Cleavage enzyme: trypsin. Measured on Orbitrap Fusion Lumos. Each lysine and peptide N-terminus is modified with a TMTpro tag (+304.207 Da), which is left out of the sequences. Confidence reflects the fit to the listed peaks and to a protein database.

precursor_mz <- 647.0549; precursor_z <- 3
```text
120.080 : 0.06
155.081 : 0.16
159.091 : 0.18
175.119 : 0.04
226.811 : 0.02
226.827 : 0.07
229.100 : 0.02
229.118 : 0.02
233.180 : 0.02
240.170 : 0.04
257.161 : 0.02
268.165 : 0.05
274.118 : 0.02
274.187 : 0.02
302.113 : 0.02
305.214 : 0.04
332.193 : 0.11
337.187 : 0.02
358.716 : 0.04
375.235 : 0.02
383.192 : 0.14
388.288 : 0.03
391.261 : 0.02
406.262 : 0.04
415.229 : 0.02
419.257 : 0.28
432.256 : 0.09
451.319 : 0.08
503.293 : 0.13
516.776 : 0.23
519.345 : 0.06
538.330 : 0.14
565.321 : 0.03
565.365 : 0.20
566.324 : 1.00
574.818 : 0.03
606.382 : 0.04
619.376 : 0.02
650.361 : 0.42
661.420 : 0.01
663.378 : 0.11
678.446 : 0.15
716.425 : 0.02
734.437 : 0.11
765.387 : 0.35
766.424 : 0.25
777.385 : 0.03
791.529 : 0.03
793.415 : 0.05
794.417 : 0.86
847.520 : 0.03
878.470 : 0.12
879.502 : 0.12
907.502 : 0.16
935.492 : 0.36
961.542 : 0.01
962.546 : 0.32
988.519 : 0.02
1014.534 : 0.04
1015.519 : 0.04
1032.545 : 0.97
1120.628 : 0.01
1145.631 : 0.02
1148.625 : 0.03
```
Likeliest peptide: TLSQLDWLINK [almost certain]
Modified residues: only the fixed ones
Error: -0.3 ppm
Neutral mass: 1938.143 Da
Ions assigned: y1 = 451.319 | y2 = 565.365 | y3 = 678.446 | y4 = 791.529 | b1 = 406.262 | b2 = 519.345 | b3 = 606.382 | b4 = 734.437 | b5 = 847.520 | b6 = 962.546 | b7 = 1148.625 | y3-NH3 = 661.420 | b4-H2O = 716.425 | a7 = 1120.628 | imm(W) = 159.091 | intact tag = 305.214